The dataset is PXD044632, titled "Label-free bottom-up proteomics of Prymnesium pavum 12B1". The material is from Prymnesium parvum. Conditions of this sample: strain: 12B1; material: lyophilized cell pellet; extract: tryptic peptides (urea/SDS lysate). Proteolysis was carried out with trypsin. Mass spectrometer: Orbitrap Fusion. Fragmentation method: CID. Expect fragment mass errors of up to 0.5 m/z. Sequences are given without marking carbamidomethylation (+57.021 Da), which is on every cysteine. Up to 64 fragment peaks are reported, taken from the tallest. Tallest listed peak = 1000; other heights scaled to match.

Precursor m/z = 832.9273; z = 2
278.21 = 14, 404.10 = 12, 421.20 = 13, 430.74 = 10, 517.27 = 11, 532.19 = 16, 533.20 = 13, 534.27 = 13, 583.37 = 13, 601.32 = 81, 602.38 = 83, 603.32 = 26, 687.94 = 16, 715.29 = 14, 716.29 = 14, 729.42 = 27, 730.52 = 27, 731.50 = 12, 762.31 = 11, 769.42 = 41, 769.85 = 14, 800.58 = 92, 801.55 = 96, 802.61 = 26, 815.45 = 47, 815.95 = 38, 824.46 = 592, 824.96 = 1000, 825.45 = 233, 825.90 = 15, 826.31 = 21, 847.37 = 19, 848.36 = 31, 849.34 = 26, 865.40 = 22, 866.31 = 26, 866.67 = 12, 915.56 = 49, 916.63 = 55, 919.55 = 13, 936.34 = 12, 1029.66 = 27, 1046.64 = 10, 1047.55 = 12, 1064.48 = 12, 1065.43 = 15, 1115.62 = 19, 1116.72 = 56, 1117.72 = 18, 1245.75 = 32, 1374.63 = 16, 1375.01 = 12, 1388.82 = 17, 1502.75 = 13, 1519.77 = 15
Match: QYEESLDAKPLLMK (very strong)
Modifications: none | Intensity explained: 10% | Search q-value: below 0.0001 | Protein: Peroxisomal membrane protein MPV17 (AB1Y20_000207, A0AB34K7J3) | Organism: Prymnesium parvum | Precursor neutral mass: 1663.840 Da
Annotated peaks: y5 601.32 | y6 729.42 | y7 800.58 | b7-17 848.36 | b7 865.40 | y8 915.56 | b9 1064.48